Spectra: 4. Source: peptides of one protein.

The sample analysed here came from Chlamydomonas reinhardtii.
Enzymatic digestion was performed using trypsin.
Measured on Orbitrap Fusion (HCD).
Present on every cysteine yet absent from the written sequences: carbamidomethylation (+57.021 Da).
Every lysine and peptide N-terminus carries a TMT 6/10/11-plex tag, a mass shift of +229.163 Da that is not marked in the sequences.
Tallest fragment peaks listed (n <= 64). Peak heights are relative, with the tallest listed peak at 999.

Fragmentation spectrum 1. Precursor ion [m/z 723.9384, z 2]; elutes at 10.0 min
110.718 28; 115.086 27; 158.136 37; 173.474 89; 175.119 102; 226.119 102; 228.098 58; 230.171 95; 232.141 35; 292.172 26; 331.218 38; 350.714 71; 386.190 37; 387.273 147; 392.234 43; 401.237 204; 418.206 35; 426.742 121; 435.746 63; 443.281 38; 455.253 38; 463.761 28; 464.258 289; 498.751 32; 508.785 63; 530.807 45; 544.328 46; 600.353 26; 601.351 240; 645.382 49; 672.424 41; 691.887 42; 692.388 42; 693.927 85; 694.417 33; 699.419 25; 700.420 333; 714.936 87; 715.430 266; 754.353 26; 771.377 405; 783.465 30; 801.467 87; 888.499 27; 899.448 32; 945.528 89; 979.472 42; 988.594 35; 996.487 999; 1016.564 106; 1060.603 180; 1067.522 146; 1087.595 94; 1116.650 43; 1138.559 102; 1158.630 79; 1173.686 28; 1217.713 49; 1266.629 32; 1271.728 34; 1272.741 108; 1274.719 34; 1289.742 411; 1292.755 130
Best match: TQEKDIVR [high]
Ion assignments: precursor-NH3(2+) (715.430); b5 (1060.603); y3 (387.273); b7 (1272.741); y1 (175.119); whole tag (230.171); precursor-H2O(2+) (714.936); b5(2+) (530.807); y7 (1116.650); b1 (331.218); y6 (988.594); b6 (1173.686)

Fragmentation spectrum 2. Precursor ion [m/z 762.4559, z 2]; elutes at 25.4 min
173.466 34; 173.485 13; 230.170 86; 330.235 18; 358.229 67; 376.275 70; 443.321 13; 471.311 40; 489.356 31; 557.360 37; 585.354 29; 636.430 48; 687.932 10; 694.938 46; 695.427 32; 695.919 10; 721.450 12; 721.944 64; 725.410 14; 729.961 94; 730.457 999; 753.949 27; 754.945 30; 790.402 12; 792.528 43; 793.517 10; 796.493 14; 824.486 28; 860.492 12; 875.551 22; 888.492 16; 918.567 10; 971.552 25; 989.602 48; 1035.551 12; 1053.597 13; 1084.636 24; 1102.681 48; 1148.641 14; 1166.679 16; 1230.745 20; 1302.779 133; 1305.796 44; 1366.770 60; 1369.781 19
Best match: QLNM[Oxidation]GVFLK [very high]
Ion assignments: precursor-CH4SO(2+) (730.457); whole tag (230.170); y1 (376.275); b1 (358.229); y7-CH4SO (989.602); y8-CH4SO (1102.681); y3 (636.430); y5 (792.528); b2 (471.311); a3 (557.360); y2 (489.356); b3 (585.354); b6-CH4SO (824.486); precursor-NH3(2+) (753.949); b7-CH4SO (971.552); b8-CH4SO (1084.636); y6-CH4SO (875.551); a1 (330.235); y8 (1166.679); b6 (888.492); b8 (1148.641); b5-CH4SO (725.410); a2 (443.321); y7 (1053.597); b7 (1035.551); a6 (860.492)

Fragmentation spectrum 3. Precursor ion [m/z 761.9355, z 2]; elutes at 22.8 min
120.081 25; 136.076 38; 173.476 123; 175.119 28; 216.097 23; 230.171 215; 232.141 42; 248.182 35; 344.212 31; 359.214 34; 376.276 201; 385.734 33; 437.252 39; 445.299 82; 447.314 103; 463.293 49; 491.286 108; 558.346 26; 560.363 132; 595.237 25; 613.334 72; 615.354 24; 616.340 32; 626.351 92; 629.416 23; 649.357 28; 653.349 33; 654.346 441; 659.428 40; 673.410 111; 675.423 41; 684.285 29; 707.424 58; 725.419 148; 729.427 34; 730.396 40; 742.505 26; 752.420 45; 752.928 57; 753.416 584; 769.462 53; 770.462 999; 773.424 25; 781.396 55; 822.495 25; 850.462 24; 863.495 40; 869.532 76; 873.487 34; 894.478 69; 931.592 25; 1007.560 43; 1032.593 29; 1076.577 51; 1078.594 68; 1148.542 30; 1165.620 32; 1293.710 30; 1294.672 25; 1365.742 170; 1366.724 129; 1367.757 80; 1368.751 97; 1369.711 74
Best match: GGFYVPPEAK [very high]
Ion assignments: y5 (770.462); b5 (753.416); b4 (654.346); whole tag (230.171); y1 (376.276); a5 (725.419); y4 (673.410); b3 (491.286); y2 (447.314); a4 (626.351); y6 (869.532); precursor-H2O(2+) (752.928); a3 (463.293); Y immonium (136.076); y5(2+) (385.734); b2 (344.212); y7 (1032.593); y3-H2O (558.346); F immonium (120.081); b6 (850.462)

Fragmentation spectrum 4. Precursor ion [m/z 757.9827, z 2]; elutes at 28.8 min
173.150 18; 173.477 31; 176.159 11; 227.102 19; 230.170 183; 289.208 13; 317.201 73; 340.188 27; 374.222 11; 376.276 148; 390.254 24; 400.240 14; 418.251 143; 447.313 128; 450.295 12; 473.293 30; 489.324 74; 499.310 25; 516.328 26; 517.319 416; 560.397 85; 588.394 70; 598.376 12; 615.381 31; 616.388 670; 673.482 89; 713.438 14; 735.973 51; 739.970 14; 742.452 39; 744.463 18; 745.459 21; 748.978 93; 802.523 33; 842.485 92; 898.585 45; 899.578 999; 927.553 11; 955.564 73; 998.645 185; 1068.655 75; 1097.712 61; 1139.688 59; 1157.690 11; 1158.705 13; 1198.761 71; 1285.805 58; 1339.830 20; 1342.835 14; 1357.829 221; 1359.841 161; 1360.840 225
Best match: STVVPELLAK [very high]
Ion assignments: y6 (899.578); b4 (616.388); b3 (517.319); y7 (998.645); whole tag (230.170); y1 (376.276); b2 (418.251); y2 (447.313); precursor-H2O(2+) (748.978); b6 (842.485); y4 (673.482); y3 (560.397); b8 (1068.655); a3 (489.324); b1 (317.201); b7 (955.564); y9 (1198.761); a4 (588.394); y8 (1097.712); b9 (1139.688); y5 (802.523); int. PEL (340.188); b3-H2O (499.310); a2 (390.254); int. PE (227.102); b2-H2O (400.240); b5 (713.438); a1 (289.208); y6(2+) (450.295); b4-H2O (598.376)

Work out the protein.
60S ribosomal protein L7 (CHLRE_12g537800v5, A0A2K3D598).

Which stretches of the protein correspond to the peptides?
STVVPELLAK (2-11), TQEKDIVR (54-61), GGFYVPPEAK (70-79), QLNMGVFLK (107-115).

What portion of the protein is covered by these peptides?
15%, that is 37 of 239 residues.